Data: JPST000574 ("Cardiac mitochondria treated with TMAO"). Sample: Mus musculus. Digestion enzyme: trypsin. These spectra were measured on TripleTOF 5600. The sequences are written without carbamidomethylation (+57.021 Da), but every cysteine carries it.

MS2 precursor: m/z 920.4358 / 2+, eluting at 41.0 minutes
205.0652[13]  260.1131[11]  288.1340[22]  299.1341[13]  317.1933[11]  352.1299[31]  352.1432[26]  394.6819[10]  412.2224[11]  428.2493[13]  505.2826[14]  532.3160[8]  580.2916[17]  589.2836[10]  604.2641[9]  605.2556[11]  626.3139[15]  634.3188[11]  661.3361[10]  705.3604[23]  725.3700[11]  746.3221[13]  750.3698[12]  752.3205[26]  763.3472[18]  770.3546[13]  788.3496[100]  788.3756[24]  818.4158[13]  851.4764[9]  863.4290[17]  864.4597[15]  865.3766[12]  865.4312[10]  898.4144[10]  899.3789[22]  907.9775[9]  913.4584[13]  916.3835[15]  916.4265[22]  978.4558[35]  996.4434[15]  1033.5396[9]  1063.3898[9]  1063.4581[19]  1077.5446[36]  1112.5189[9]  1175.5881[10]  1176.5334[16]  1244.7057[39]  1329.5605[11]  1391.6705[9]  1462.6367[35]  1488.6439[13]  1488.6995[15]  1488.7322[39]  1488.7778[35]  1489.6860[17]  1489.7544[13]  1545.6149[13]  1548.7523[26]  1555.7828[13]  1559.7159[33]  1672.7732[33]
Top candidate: M[Oxidation]GFPSNIVDSAAENMIK
Confidence in the match: 0.99
PTMs: oxidation on M1
Chemical formula: C78H126N20O27S2
Share of listed intensity explained: 28%
Bond coverage: 9 of 16
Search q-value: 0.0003
From protein: Succinate--CoA ligase [ADP-forming] subunit beta, mitochondrial (Sucla2, Q9Z2I9)
Residues: 226-242
Organism: Mus musculus
Precursor neutral mass: 1838.857 Da
Residues whose order the peaks leave open: M1-G2, S5-I7, S10-A11, N14-K17
Ions assigned:
205.0652: b2
288.1340: b3-64
299.1341: int PSN
352.1299: b3
412.2224: int PSNI
505.2826: y4
626.3139: int PSNIVD
634.3188: y5
705.3604: y6
746.3221: b7-17
763.3472: b7
818.4158: y15^2
863.4290: y8
978.4558: y9
1077.5446: y10
1391.6705: y13
1488.7322: y14